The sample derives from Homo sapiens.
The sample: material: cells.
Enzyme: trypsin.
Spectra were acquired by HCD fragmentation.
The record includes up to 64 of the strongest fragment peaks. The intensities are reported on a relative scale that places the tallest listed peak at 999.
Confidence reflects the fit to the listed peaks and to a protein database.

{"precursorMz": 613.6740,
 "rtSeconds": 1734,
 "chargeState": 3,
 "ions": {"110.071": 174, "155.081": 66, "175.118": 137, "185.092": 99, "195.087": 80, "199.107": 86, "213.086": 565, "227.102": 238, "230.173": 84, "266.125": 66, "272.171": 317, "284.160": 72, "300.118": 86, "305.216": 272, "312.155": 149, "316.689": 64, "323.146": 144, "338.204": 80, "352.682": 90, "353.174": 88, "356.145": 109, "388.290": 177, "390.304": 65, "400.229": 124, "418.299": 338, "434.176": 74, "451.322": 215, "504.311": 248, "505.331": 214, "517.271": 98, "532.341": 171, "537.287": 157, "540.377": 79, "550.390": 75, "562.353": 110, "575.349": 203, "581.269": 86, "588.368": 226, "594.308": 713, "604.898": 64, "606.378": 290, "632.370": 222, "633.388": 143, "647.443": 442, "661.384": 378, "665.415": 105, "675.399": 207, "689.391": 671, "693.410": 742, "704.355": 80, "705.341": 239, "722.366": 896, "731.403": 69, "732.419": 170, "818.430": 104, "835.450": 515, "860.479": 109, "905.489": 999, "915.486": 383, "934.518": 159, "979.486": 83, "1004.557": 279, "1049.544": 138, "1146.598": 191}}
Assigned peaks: 175.118 = y1, 272.171 = y2, 400.229 = y3, 537.287 = y4, 594.308 = y5, 722.366 = y6, 835.450 = y7, 934.518 = y8, 1049.544 = y9, 1146.598 = y10, 418.299 = b1, 505.331 = b2, 606.378 = b3, 693.410 = b4, 905.489 = b6, 1004.557 = b7, 705.341 = y6-NH3, 353.174 = y6-NH3++, 818.430 = y7-NH3, 588.368 = b3-H2O, 675.399 = b4-H2O, 390.304 = a1, 665.415 = a4, 185.092 = int SP, 195.087 = int GH, 213.086 = int PD, 266.125 = int HQ, 300.118 = int SPD, 312.155 = int PDV, 323.146 = int QGH, 110.071 = imm(H), 305.216 = whole tag
Plausible peptides: {"[TMTpro]-LSTSPDVIQGHQPR": "high"}
Intensity explained: 63% | Backbone bonds with an ion: 13 of 13 | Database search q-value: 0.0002 | From protein: Ubiquitin-conjugating enzyme E2 J1 (UBE2J1, Q9Y385) | Protein positions: 265-278 | Protein's organism: Homo sapiens | Neutral mass: 1838.000 Da | Residues whose order the peaks leave open: none